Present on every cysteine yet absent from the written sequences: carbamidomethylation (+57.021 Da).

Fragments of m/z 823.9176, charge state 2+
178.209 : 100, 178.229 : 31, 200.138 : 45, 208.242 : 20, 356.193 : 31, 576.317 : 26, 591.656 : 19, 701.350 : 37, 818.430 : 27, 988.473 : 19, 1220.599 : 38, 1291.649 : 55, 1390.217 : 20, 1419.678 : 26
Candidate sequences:
1) NIQACK[+114.0429]ELAQTTR (confidence 90%)
Modified residues: a diglycine remnant of ubiquitin on K6
Formula: C66H115N23O24S
Explained intensity: 58%
Bonds covered: 5 of 12
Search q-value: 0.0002
Protein: T-complex protein 1 subunit theta (CCT8, P50990)
Position in protein: 32-44
Measured neutral mass: 1645.821 Da
Residues the ladder does not order: N1-I2, C5-K6, E7-L8, A9-R13
Assignments:
200.14 a2
356.19 b3
576.32 y5
701.35 y11-H2O++
818.43 y7
1220.60 y9
1291.65 y10
1419.68 y11

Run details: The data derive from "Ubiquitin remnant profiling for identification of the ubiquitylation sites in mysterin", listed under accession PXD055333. The biological source of the sample is Homo sapiens. The sample: strain: HEK293T; material: cells; genotype: mysterin RING finger and RZ finger mutant (H4014N/H4509A) overexpression; extract: K-ε-GG ubiquitin remnant peptide enrichment. Digestion was done with trypsin. Mass spectrometer: Orbitrap Fusion Lumos. Fragmentation method: HCD.